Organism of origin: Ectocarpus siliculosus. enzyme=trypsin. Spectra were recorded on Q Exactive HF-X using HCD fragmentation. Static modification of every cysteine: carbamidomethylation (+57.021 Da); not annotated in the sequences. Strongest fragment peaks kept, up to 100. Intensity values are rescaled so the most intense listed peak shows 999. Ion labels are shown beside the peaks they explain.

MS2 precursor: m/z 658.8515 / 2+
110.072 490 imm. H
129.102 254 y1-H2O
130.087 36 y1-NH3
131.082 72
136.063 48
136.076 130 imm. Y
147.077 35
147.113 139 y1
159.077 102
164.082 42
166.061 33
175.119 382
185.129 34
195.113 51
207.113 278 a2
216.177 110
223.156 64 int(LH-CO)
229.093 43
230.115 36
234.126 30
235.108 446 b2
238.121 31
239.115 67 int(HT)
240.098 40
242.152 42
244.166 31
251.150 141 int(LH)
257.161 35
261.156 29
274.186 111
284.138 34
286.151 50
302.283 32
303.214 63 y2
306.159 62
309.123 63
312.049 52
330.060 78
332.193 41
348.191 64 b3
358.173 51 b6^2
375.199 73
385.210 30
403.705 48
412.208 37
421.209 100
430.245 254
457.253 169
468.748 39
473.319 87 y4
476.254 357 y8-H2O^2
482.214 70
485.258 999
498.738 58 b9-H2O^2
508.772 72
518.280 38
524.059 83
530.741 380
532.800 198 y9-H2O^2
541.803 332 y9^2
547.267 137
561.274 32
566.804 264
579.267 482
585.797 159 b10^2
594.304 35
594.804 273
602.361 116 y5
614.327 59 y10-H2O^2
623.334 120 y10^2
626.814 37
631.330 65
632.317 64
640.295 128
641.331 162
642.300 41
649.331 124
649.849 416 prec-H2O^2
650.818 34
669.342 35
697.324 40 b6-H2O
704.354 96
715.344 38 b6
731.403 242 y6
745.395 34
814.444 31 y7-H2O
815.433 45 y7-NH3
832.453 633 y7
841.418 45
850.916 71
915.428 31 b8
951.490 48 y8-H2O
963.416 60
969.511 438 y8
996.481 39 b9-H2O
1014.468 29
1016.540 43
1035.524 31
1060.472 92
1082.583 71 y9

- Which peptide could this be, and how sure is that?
  AYLHTEEAVRK
Posterior probability: 99%

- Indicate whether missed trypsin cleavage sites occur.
  The number of missed sites is 1: after R10.